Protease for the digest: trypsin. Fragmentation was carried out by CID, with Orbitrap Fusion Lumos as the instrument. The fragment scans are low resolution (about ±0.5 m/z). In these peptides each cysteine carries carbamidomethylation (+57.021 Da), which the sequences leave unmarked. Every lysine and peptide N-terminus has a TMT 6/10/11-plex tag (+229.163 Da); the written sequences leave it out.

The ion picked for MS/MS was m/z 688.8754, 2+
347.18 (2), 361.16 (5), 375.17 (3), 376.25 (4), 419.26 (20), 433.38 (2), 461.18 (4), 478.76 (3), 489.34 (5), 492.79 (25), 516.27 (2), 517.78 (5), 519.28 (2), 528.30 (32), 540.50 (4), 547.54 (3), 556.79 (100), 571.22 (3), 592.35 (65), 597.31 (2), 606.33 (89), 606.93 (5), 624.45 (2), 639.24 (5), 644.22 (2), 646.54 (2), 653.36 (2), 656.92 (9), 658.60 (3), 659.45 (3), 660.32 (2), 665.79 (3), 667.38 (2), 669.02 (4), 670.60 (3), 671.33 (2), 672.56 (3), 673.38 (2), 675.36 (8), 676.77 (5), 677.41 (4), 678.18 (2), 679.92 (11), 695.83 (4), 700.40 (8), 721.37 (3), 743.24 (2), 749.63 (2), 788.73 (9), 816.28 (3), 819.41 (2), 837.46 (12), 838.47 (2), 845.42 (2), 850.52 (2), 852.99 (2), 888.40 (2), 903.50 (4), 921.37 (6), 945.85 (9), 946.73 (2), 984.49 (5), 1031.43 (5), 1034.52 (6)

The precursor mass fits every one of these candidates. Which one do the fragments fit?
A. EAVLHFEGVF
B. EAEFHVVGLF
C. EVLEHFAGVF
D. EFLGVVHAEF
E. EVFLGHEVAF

C

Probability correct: 99%
Fragment assignments: 375.17 is y4-H2O+ | 419.26 is b5++ | 492.79 is b6++ | 528.30 is b7++ | 556.79 is b8++ | 571.22 is b3+ | 606.33 is b9++ | 677.41 is y6+ | 679.92 is prec-H2O++ | 700.40 is b4+ | 819.41 is b5-H2O+ | 837.46 is b5+ | 838.47 is b5+ 13C | 984.49 is b6+